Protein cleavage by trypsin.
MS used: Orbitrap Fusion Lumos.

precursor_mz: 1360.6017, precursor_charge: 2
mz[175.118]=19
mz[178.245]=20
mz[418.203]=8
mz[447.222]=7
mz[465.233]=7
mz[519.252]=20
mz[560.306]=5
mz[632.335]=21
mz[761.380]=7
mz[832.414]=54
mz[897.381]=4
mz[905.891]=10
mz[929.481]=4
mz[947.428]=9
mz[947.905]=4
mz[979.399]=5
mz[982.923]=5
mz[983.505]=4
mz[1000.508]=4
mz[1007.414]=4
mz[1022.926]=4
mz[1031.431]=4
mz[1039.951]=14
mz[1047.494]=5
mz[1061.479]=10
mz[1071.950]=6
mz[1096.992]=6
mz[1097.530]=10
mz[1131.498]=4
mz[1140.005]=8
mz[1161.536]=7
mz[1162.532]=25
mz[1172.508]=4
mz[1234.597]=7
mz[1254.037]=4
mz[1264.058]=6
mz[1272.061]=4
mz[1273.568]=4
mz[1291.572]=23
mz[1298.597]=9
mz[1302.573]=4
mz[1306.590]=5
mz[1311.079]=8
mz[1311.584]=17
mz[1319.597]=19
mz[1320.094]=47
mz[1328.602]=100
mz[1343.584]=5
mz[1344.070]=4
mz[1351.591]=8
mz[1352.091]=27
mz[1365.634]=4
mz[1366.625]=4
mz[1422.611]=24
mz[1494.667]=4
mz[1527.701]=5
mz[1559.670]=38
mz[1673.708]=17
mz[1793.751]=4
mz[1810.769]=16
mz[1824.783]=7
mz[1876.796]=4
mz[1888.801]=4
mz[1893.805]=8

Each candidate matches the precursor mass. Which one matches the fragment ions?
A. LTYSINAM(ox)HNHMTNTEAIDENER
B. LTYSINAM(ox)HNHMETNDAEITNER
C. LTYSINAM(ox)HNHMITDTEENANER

(B)
Compare the matched b and y ions: 15 for A, 22 for B and 15 for C.

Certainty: 99%
Assignments: y1 175.118 | y3 418.203 | b4-H2O 447.222 | b4 465.233 | y4 519.252 | b5-H2O 560.306 | y5 632.335 | y6 761.380 | y7 832.414 | y15-NH3++ 897.381 | y15++ 905.891 | y8 947.428 | y16++ 979.399 | y18-CH4SO++ 1039.951 | b9 1047.494 | y9 1061.479 | y18++ 1071.950 | b10-CH4SO 1097.530 | b10 1161.536 | y10 1162.532 | b11-CH4SO 1234.597 | y11 1291.572 | b11 1298.597 | p-CH4SO++ 1328.602 | p-H2O++ 1351.591 | p-NH3++ 1352.091 | b12-CH4SO 1365.634 | b12-CH4SO isotope 1366.625 | y12 1422.611 | b13-CH4SO 1494.667 | y13 1559.670 | y14 1673.708 | y15-NH3 1793.751 | y15 1810.769 | b16-CH4SO 1824.783 | b16 1888.801 | y16-CH4SO 1893.805